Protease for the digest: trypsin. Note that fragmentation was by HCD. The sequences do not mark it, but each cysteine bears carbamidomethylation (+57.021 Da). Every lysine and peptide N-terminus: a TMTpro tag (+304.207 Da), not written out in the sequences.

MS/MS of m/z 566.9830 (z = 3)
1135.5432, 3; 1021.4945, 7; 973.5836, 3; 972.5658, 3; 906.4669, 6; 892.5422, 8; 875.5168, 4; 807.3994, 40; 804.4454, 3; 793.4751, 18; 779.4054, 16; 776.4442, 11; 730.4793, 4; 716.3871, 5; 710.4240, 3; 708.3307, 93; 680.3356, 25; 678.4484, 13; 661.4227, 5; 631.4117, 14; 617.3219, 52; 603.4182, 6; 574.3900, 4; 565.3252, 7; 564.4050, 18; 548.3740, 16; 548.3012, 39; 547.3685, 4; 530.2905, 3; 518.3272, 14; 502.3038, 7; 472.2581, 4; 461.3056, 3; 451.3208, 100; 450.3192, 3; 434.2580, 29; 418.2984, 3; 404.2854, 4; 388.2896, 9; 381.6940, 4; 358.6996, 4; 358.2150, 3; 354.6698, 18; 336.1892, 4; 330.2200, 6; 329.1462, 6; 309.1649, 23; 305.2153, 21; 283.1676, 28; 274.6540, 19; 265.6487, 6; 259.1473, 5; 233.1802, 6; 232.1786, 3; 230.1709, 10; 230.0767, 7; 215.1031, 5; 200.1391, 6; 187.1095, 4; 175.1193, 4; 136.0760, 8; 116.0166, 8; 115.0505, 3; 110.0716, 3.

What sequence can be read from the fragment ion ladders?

For precursor m/z 566.9830 and charge 3+: neutral mass 1697.927 Da.

y ions, from the C-terminus, starting at water plus a proton (19.018):
y1 451.3208: +432.3030 = K(+304.21)
y2 564.4050: +113.0842 = L/I
y3 678.4484: +114.0434 = N
y4 793.4751: +115.0267 = D
y5 892.5422: +99.0671 = V
Going from the last y ion to the whole peptide (MH+): 806.39 = residues not identified by this step

Take a proton (1.007) as the start and read the b series from the N-terminus:
b1 434.2580: +433.2507 = E with the terminal +304.21
b2 548.3012: +114.0432 = N
b3 708.3307: +160.0295 = C(+57.02)
b4 807.3994: +99.0687 = V
b5 906.4669: +99.0675 = V
b6 1021.4945: +115.0276 = D
b7 1135.5432: +114.0487 = N
MH+ - H2O - last b ion: 545.38 = a gap that could be K(+304.21) + L/I

The match is the peptide ENCVVDNIK. Its calculated mass is 1697.927 Da. Caveat: nothing in these steps tells L from I.

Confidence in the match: very strong
What each peak is: 451.3208 (y(1)), 708.3307 (b(3)), 807.3994 (b(4)), 548.3012 (b(2)), 434.2580 (b(1)), 680.3356 (a(3)), 305.2153 (whole tag), 793.4751 (y(4)), 564.4050 (y(2)), 779.4054 (a(4)), 678.4484 (y(3)), 776.4442 (y(4)-NH3), 892.5422 (y(5)), 1021.4945 (b(6)), 230.0767 (int. DN), 906.4669 (b(5)), 329.1462 (int. VDN), 215.1031 (int. VD), 661.4227 (y(3)-NH3), 187.1095 (int. VD-CO), 875.5168 (y(5)-NH3), 530.2905 (b(2)-H2O), 1135.5432 (b(7))